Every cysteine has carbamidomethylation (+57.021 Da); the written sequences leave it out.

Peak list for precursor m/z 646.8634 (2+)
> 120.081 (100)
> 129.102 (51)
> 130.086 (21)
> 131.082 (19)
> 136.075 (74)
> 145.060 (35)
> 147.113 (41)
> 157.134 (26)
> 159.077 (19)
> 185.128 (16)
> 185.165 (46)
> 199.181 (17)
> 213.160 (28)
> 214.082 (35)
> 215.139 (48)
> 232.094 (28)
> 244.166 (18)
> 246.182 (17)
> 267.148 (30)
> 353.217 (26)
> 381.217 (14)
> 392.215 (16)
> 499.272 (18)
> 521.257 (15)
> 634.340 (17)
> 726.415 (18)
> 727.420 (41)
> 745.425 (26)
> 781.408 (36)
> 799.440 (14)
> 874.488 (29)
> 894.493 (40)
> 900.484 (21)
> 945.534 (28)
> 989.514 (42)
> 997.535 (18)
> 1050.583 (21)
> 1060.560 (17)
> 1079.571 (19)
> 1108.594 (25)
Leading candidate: ELGVIFIESSAK, probability 0.99
Mods: none
Precursor mass error: +7.6 ppm
Intensity explained: 36%
Bond coverage: 7 of 11
Peak identities:
mz,ion
120.081,immonium F
129.102,y1-H2O
130.086,y1-NH3
147.113,y1
215.139,a2
381.217,b4-H2O
392.215,y4
521.257,y5
634.340,y6
781.408,y7
894.493,y8
1050.583,y10

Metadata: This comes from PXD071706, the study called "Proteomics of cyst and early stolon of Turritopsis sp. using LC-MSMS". Sample details: organism: Turritopsis sp; material: cyst; treatment: mechanical injury. Enzyme used for proteolysis: trypsin. MS2 spectra: HCD, acquired on LTQ Orbitrap.